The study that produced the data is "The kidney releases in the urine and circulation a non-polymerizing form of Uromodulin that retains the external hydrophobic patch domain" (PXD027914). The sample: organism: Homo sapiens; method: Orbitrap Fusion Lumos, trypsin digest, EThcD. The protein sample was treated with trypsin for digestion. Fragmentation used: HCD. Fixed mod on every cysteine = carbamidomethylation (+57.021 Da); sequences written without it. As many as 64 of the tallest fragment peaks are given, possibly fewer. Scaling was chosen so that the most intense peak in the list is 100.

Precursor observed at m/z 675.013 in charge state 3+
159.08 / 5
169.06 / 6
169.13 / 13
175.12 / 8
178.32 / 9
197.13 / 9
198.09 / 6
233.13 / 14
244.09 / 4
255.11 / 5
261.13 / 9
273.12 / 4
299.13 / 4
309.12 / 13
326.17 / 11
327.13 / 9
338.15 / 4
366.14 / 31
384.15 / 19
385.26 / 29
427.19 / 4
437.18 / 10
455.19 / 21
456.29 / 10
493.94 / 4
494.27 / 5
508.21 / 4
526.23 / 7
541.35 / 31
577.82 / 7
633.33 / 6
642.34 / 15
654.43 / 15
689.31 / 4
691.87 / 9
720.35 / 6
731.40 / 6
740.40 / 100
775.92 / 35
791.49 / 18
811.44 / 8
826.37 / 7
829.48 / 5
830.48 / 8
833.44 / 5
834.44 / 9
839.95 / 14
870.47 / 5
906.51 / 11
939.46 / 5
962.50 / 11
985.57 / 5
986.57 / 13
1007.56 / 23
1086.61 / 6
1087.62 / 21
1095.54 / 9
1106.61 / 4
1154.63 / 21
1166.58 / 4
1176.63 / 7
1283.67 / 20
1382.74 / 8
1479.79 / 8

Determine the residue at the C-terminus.
Arginine, symbol R.

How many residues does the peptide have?
20 residues long.

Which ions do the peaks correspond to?
159.08 → a2
169.06 → b2-H2O
169.13 → internal-PV-CO
175.12 → y1
197.13 → internal-PV
244.09 → b3
273.12 → internal-GGTG
326.17 → internal-PVE
327.13 → b4-H2O
384.15 → b5-H2O
385.26 → y3
455.19 → b6-H2O
526.23 → b7-H2O
541.35 → y5
577.82 → y10^2
633.33 → y11-H2O^2
642.34 → y11^2
654.43 → y6
689.31 → internal-PVEFTD
691.87 → y12^2
731.40 → y13-H2O^2
740.40 → y13^2
775.92 → y14^2
791.49 → y7
811.44 → y15^2
839.95 → y16^2
906.51 → y8
1007.56 → y9
1154.63 → y10
1283.67 → y11
1382.74 → y12
1479.79 → y13

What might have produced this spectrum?
EGGTGAAPVEFTDHIGVPLR 0.99